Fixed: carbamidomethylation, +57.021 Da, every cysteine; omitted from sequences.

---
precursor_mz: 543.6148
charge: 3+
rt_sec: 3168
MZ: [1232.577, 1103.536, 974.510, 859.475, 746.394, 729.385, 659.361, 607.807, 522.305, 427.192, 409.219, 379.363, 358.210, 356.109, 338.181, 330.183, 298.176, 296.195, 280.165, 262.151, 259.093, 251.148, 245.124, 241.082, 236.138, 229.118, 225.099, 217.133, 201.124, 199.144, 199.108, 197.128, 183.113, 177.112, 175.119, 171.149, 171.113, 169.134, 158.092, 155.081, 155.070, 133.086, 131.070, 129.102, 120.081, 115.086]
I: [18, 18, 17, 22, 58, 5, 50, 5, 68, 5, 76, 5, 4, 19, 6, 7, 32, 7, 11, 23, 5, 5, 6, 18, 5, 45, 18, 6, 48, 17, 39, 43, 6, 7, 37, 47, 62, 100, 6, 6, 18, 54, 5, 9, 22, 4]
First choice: TPVVEEDLSHLFSR, firm, 99%
PTMs: none
Molecular formula: C72H113N19O24
Calculated monoisotopic mass: 1627.8206 Da
Intensity explained: 86%
Bonds covered: 12 of 13
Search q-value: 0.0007
Measured neutral mass: 1627.823 Da
Explained peaks:
120.08,imm. F
158.09,y1-NH3
169.13,internal PV-CO
171.11,a2
171.15,internal VV-CO
175.12,y1
183.11,internal LS-H2O
197.13,internal PV
199.11,b2
199.14,internal VV
201.12,internal LS
225.10,internal SH
229.12,internal VE
241.08,internal EE-H2O
245.12,y2-NH3
251.15,internal HL
259.09,internal EE
262.15,y2
280.17,b3-H2O
296.20,internal PVV
298.18,b3
330.18,y5^2
338.18,internal LSH
409.22,y3
522.31,y4
659.36,y5
746.39,y6
859.48,y7
974.51,y8
1103.54,y9
1232.58,y10

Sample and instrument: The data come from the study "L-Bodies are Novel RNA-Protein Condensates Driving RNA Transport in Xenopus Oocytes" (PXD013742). Sample species: Xenopus laevis. Experimental condition: material: oocyte lysate, cross-linked, size-exclusion void-volume fractions; time: stage II oocyte. Enzymatic digestion was performed using trypsin. The instrument was Q Exactive.